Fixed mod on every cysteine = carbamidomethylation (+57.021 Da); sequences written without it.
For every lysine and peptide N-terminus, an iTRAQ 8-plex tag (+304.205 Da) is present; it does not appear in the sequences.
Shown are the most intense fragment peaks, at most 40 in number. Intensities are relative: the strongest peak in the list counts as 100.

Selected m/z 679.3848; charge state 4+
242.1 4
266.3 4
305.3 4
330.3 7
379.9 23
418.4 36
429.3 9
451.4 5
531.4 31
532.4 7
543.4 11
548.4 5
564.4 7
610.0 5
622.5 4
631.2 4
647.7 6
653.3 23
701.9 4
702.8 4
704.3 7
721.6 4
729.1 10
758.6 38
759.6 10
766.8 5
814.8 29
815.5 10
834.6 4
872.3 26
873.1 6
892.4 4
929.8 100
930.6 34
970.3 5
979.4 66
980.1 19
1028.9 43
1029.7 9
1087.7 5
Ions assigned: 379.9 [b4(2+)]; 418.4 [b1]; 429.3 [b5(2+)]; 531.4 [b2]; 532.4 [b2+i]; 543.4 [y14(3+)]; 610.0 [y10(2+)]; 653.3 [y17(3+)]; 701.9 [y12(2+)]; 729.1 [y19(3+)]; 758.6 [b4]; 759.6 [b4+i]; 814.8 [y14(2+)]; 872.3 [y15(2+)]; 929.8 [y16(2+)]; 979.4 [y17(2+)]; 1028.9 [y18(2+)]; 1087.7 [b7]
Candidate: LLQVVDDPQALAIFLRDEQAR, fairly confident, 90%
PTMs: only the fixed ones | Precursor mass error: +1.2 ppm | Neutral mass: 2713.510 Da | Order taken from the database: P8-Q9, A10-L11, A12-R21

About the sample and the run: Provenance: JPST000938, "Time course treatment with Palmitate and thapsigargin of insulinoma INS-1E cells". The sample originates from Rattus rattus. Experimental condition: material: INS-1E insulinoma cells; strain: INS-1E. Digestion enzyme: trypsin. Data were collected with CID fragmentation on LTQ Orbitrap Velos. The fragment scans are low resolution (about ±0.5 m/z).